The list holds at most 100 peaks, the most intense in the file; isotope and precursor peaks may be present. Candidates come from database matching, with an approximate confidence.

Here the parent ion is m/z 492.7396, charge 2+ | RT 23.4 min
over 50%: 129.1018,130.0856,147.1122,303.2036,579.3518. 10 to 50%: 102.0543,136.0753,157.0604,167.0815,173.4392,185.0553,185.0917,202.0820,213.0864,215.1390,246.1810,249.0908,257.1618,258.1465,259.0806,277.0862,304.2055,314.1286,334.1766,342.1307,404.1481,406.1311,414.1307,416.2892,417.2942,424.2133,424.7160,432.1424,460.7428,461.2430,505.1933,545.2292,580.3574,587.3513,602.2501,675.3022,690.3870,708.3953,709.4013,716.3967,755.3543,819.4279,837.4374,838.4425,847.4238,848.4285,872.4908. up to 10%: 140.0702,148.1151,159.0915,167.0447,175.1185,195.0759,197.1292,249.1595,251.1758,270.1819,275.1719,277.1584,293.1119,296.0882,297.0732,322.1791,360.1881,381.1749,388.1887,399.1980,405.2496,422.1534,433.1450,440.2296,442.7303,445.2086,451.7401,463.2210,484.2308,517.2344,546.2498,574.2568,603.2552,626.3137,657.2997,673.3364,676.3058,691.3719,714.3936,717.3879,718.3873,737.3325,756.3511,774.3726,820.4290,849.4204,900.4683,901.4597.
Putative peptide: M(ox)EEYLGVK
Confidence: 99%
Lower-ranked matches: none found
Modified residues: oxidation on M1
Precursor error: +1.3 ppm
Matched intensity: 58%
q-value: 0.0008
Protein: DegT/DnrJ/EryC1/StrS aminotransferase family protein (degT, D5RFH1)
Position in protein: 52-59
Species: Fusobacterium nucleatum
Neutral mass: 983.465 Da
Residues the ladder does not order: none
Ions assigned: 102.0543 is immonium E, 129.1018 is y1-H2O, 130.0856 is y1-NH3, 136.0753 is immonium Y, 147.1122 is y1, 148.1151 is y1 M+1, 213.0864 is b2-CH4SO, 246.1810 is y2, 249.0908 is a2, 270.1819 is internal LGV, 277.0862 is b2, 303.2036 is y3, 304.2055 is y3 M+1, 334.1766 is internal YLG, 342.1307 is b3-CH4SO, 406.1311 is b3, 416.2892 is y4, 417.2942 is y4 M+1, 460.7428 is precursor-CH4SO^2, 461.2430 is precursor-CH4SO^2 M+1, 463.2210 is internal EYLG, 484.2308 is precursor-NH3^2, 505.1933 is b4-CH4SO, 579.3518 is y5, 580.3574 is y5 M+1, 675.3022 is b6-CH4SO, 676.3058 is b6-CH4SO M+1, 690.3870 is y6-H2O, 691.3719 is y6-NH3, 708.3953 is y6, 709.4013 is y6 M+1, 774.3726 is b7-CH4SO, 819.4279 is y7-H2O, 820.4290 is y7-H2O M+1, 837.4374 is y7, 838.4425 is y7 M+1

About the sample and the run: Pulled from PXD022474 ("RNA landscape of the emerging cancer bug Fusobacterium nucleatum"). The analysed material came from Fusobacterium nucleatum subsp. nucleatum ATCC 23726. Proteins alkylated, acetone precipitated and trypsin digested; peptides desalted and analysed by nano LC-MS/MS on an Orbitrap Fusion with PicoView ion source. Sample details: strain: ATCC 23726. Cleavage enzyme: trypsin. Fragment spectra were generated by HCD and measured on Orbitrap Fusion.